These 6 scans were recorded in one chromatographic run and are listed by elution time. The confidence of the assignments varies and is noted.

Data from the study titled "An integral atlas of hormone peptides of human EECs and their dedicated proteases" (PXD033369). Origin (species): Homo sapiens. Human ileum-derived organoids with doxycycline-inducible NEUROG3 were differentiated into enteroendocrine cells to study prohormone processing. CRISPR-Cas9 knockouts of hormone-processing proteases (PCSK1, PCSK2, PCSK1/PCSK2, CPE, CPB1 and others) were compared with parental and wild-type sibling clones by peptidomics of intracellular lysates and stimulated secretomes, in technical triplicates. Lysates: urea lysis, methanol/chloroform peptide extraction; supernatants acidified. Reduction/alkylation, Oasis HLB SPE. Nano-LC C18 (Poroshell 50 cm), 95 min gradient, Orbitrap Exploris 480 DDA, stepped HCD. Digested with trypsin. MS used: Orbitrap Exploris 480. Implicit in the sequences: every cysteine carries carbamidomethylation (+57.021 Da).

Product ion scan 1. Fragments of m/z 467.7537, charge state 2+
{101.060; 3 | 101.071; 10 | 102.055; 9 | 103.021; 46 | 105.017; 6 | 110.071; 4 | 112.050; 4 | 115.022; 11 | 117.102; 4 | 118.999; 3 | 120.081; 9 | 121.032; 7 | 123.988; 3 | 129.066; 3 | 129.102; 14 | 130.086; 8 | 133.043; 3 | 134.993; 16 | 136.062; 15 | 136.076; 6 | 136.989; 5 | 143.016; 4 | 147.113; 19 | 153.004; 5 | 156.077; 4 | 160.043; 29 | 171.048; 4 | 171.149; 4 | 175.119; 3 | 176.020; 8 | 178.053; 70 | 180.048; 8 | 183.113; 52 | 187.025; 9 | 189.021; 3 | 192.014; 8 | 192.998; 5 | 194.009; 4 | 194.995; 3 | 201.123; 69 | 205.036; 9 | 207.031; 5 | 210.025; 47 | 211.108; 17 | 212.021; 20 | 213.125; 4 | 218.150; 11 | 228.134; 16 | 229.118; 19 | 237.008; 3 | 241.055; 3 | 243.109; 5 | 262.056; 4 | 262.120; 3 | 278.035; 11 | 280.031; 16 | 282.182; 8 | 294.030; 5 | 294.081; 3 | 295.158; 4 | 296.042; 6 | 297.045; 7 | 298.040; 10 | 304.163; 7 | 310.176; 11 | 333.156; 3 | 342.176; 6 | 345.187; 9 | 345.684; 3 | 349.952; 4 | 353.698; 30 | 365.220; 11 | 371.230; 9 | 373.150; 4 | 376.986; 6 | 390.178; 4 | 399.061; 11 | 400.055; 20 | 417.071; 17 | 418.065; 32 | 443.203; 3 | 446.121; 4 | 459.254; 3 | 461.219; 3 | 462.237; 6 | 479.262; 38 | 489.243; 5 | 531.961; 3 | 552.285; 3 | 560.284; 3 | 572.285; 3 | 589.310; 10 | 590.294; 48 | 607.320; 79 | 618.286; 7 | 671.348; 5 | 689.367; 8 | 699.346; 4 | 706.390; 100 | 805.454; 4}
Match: EVVQNFAK (firm, 99%)
Modifications: none
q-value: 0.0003
Order not shown by the fragments: none
Marked peaks: y1 at 147.113 | y2 at 218.150 | y3 at 365.220 | y4 at 479.262 | y5 at 607.320 | y5++ at 304.163 | y6 at 706.390 | y6++ at 353.698 | y7 at 805.454 | b2 at 229.118 | y1-H2O at 129.102 | y1-NH3 at 130.086 | y4-NH3 at 462.237 | y5-NH3 at 590.294 | y6-NH3 at 689.367 | y6-NH3++ at 345.187 | b2-H2O at 211.108 | b3-H2O at 310.176 | b6-H2O at 699.346 | a1 at 102.055 | a2 at 201.123 | internal VQ at 228.134 | internal QN at 243.109 | internal NF at 262.120 | internal NFA at 333.156 | internal VQN at 342.176 | internal QNF at 390.178 | internal VQNF at 489.243 | Imm-Q at 101.071 | Imm-F at 120.081

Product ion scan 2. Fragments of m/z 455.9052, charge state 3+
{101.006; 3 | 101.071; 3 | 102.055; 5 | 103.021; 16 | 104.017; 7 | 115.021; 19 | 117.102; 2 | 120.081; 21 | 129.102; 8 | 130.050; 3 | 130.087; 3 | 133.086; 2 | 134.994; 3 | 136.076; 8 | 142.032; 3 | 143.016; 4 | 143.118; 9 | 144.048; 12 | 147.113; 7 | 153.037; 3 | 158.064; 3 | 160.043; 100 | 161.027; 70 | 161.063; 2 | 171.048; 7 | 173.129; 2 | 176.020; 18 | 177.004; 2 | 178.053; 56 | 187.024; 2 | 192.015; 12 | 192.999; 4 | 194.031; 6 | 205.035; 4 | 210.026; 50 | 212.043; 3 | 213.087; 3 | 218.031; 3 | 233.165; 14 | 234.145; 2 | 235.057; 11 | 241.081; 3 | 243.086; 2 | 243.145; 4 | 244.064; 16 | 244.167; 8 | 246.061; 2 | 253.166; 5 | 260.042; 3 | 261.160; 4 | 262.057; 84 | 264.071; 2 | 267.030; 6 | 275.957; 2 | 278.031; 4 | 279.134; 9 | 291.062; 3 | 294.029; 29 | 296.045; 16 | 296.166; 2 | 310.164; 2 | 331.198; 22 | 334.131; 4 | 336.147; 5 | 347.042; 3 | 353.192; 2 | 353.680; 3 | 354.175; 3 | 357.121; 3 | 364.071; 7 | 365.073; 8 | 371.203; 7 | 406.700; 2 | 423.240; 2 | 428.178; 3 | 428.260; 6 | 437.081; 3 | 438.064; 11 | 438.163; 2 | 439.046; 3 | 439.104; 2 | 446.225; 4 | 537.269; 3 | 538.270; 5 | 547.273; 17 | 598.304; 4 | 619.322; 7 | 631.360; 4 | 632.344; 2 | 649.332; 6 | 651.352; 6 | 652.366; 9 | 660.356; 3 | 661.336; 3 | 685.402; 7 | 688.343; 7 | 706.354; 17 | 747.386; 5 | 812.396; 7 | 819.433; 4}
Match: EKM(ox)LTSLERDK (speculative, 35%); alternatively something else (fair, 65%)
Marked peaks: y1 at 147.113 | y4 at 547.273 | y5 at 660.356 | y6 at 747.386 | b5 at 619.322 | b5++ at 310.164 | b6 at 706.354 | b6++ at 353.680 | b7 at 819.433 | y1-H2O at 129.102 | y1-NH3 at 130.087 | b6-H2O at 688.343 | a1 at 102.055

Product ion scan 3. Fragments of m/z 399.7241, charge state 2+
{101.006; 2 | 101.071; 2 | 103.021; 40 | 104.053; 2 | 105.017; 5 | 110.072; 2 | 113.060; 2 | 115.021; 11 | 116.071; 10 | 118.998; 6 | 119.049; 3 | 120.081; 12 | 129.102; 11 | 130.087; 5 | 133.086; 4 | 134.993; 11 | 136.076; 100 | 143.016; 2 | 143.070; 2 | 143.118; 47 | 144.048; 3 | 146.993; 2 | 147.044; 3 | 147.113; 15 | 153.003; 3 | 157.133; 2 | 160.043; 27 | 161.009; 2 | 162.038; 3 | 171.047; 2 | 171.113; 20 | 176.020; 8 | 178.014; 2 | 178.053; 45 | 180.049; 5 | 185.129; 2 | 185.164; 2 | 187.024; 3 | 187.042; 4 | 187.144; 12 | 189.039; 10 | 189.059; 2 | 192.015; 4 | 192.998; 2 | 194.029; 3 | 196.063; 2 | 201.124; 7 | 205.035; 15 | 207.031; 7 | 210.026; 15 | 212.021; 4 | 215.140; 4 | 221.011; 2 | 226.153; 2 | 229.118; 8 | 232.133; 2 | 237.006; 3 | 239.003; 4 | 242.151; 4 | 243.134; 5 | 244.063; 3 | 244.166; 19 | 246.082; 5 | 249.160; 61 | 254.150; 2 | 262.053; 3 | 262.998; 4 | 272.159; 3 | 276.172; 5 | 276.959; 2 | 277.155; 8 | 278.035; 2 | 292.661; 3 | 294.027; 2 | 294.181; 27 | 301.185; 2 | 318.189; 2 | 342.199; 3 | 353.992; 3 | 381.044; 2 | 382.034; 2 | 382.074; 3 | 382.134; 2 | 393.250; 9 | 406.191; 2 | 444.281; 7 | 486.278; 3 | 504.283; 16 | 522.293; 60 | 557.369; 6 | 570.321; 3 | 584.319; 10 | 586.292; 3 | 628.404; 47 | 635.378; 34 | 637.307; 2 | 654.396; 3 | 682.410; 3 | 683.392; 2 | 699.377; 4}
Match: TLPWGPK (speculative, 35%); alternatively something else (fair, 65%)
Marked peaks: y1 at 147.113 | y2 at 244.166 | y3 at 301.185 | y5 at 584.319 | y5++ at 292.661 | b2 at 215.140 | y1-H2O at 129.102 | y1-NH3 at 130.087 | y2-H2O at 226.153 | b3-H2O at 294.181 | a2 at 187.144

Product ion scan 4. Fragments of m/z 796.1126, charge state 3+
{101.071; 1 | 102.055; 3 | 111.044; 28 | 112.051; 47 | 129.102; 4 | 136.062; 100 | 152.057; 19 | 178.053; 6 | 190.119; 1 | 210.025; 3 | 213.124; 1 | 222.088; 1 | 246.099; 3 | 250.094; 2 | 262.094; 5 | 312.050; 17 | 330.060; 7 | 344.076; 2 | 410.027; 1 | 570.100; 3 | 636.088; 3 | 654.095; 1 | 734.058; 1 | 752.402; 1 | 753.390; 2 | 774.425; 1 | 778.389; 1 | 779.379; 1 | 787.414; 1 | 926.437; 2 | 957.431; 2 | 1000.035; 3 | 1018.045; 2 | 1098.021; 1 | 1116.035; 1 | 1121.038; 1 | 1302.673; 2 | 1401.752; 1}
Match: no reliable match

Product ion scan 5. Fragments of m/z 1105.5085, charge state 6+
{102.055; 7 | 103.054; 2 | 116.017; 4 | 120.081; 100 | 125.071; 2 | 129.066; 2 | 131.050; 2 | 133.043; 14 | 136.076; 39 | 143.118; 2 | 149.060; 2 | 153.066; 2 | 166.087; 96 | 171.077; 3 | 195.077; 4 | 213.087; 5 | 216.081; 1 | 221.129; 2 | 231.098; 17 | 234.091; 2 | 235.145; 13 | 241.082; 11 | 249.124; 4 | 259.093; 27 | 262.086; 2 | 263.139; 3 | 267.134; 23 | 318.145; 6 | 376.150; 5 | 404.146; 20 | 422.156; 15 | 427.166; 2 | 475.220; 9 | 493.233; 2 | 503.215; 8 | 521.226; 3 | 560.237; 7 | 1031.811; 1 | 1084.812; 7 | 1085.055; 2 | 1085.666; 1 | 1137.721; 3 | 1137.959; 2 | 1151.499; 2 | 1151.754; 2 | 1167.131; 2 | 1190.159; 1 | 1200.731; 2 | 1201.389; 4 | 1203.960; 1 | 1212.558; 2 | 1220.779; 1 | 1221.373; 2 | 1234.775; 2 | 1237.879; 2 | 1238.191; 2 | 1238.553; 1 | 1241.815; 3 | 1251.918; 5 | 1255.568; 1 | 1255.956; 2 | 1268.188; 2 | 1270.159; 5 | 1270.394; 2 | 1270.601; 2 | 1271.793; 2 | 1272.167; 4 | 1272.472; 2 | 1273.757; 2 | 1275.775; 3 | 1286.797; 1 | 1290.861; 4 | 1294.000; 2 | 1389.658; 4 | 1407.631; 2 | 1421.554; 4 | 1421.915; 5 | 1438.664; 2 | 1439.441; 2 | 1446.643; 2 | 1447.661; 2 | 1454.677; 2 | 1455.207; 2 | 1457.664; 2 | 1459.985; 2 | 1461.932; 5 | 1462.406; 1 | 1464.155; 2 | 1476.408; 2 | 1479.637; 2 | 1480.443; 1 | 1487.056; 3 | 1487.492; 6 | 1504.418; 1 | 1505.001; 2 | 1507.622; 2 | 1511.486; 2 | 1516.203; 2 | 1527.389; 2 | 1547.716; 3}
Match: unknown

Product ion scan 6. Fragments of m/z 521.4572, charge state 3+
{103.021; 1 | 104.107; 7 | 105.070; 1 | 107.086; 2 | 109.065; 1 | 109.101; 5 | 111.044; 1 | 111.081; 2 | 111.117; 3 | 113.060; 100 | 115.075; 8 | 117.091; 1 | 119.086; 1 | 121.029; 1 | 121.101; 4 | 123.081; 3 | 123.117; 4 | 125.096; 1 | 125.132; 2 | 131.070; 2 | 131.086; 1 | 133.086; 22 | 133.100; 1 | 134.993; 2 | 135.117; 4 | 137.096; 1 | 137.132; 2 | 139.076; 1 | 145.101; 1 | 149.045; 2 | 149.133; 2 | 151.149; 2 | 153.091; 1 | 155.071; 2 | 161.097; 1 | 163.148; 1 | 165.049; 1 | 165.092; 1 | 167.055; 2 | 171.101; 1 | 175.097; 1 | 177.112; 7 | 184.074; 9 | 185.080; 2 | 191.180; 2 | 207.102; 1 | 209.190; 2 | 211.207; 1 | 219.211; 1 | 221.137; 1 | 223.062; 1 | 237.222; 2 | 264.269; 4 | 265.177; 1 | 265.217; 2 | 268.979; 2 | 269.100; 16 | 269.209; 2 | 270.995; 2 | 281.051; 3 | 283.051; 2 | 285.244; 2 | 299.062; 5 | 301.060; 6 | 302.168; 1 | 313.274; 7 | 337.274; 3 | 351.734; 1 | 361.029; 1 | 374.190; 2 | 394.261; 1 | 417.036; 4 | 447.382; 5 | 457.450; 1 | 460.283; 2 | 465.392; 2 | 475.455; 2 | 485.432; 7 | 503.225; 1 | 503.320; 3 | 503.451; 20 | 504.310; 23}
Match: none found